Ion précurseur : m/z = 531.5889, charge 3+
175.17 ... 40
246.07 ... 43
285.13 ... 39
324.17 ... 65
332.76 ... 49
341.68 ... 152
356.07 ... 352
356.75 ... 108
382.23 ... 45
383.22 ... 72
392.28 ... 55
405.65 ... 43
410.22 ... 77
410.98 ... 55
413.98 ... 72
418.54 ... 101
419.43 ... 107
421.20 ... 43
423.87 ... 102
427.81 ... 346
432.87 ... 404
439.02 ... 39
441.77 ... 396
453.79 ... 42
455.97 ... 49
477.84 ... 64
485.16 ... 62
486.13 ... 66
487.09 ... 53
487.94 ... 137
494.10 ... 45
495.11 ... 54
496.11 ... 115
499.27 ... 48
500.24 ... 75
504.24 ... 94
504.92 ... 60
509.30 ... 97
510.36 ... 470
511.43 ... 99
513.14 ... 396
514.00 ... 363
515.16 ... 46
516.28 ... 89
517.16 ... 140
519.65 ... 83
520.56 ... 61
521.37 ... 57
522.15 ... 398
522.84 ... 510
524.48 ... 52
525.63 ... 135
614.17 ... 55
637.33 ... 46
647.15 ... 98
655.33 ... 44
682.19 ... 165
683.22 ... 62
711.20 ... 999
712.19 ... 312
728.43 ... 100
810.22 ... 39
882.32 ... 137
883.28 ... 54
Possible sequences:
1. HFKPGDTVPEM(ox)YR (confident, 99%)
Modified residues: oxidation on M11 | Elemental formula: C71H105N19O21S | Monoisotopic mass: 1591.7453 Da | Mass error: -0.3 ppm | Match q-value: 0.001 | Protein match: Nickel/cobalt homeostasis protein RcnB (rcnB, P64534) | Protein positions: 48-60
Peak identities:
175.17 ... 40 <y1>
246.07 ... 43 <?>
285.13 ... 39 <b2>
324.17 ... 65 <?>
332.76 ... 49 <?>
341.68 ... 152 <b6^2>
356.07 ... 352 <y5^2>
356.75 ... 108 <?>
382.23 ... 45 <?>
383.22 ... 72 <?>
392.28 ... 55 <b7^2>
405.65 ... 43 <y6^2>
410.22 ... 77 <?>
410.98 ... 55 <?>
413.98 ... 72 <?>
418.54 ... 101 <?>
419.43 ... 107 <b11^3>
421.20 ... 43 <?>
423.87 ... 102 <?>
427.81 ... 346 <?>
432.87 ... 404 <b8-H2O^2>
439.02 ... 39 <?>
441.77 ... 396 <b8^2>
453.79 ... 42 <?>
455.97 ... 49 <?>
477.84 ... 64 <?>
485.16 ... 62 <y3>
486.13 ... 66 <?>
487.09 ... 53 <?>
487.94 ... 137 <?>
494.10 ... 45 <?>
495.11 ... 54 <?>
496.11 ... 115 <?>
499.27 ... 48 <?>
500.24 ... 75 <?>
504.24 ... 94 <?>
504.92 ... 60 <?>
509.30 ... 97 <?>
510.36 ... 470 <b4>
511.43 ... 99 <b4 isotope>
513.14 ... 396 <?>
514.00 ... 363 <?>
515.16 ... 46 <?>
516.28 ... 89 <?>
517.16 ... 140 <?>
519.65 ... 83 <?>
520.56 ... 61 <?>
521.37 ... 57 <?>
522.15 ... 398 <?>
522.84 ... 510 <?>
524.48 ... 52 <?>
525.63 ... 135 <prec-H2O^3>
614.17 ... 55 <y4>
637.33 ... 46 <?>
647.15 ... 98 <?>
655.33 ... 44 <?>
682.19 ... 165 <b6>
683.22 ... 62 <b6 isotope>
711.20 ... 999 <y5>
712.19 ... 312 <y5 isotope>
728.43 ... 100 <y12^2>
810.22 ... 39 <y6>
882.32 ... 137 <b8>
883.28 ... 54 <b8 isotope>

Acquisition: The material is from Escherichia coli. Sample conditions: method: C18 nanoLC, Orbitrap Fusion Lumos, positive mode, DDA CID. The sample was digested using trypsin. The spectra were recorded with CID fragmentation. MS2 resolution: low (0.5 m/z tolerance).